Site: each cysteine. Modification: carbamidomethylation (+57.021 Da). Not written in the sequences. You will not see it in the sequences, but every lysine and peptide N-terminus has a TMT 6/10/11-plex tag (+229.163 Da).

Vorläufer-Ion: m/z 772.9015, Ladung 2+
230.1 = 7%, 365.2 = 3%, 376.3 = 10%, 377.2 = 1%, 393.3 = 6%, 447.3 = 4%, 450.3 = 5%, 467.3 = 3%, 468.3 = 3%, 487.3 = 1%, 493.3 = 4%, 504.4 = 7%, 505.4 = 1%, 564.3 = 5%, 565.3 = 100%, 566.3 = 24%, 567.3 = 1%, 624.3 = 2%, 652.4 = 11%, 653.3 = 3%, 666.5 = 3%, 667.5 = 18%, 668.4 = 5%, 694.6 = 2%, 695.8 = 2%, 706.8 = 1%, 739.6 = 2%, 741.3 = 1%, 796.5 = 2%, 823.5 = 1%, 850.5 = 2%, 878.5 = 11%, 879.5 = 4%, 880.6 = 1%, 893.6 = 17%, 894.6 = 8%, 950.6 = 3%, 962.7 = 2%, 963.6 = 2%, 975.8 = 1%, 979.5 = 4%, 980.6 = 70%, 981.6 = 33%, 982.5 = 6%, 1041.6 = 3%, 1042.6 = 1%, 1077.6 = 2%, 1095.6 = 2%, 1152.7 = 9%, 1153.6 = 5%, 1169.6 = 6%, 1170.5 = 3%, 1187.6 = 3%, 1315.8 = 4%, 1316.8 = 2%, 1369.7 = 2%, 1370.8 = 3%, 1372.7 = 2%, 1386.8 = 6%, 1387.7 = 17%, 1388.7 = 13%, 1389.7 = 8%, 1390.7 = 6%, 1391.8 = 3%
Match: YGDSPEYQK
Confidence: near certain, 99%
PTMs: only the fixed ones
Chemical formula: C64[13C]8H107N13[15N]2O22
Theoretical neutral mass: 1543.7924 Da
Precursor error: -2.6 ppm
Neutral mass: 1543.788 Da
Order not shown by the fragments: none
Marked peaks: 365.2 [a1] | 376.3 [y1] | 377.2 [y1 M+1] | 393.3 [b1] | 447.3 [y5(2+)] | 450.3 [b2] | 504.4 [y2] | 505.4 [y2 M+1] | 565.3 [b3] | 566.3 [b3 M+1] | 652.4 [b4] | 653.3 [b4 M+1] | 667.5 [y3] | 668.4 [y3 M+1] | 796.5 [y4] | 878.5 [b6] | 879.5 [b6 M+1] | 893.6 [y5] | 894.6 [y5 M+1] | 962.7 [y6-H2O] | 980.6 [y6] | 981.6 [y6 M+1] | 1041.6 [b7] | 1042.6 [b7 M+1] | 1077.6 [y7-H2O] | 1152.7 [y8] | 1153.6 [y8 M+1] | 1169.6 [b8] | 1170.5 [b8 M+1]

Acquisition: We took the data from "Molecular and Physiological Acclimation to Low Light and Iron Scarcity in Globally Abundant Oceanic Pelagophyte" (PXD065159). Species sampled: Pelagomonas calceolata. Experimental condition: strain: CCMP1756; material: cells; medium: Aquil synthetic seawater; mixed conditions: iron replete, deplete and resupply at high and low light, day and night, plus pooled reference; fraction: 4. Protease: trypsin. Instrument: LTQ Orbitrap Velos, CID. Expect fragment mass errors of up to 0.5 m/z.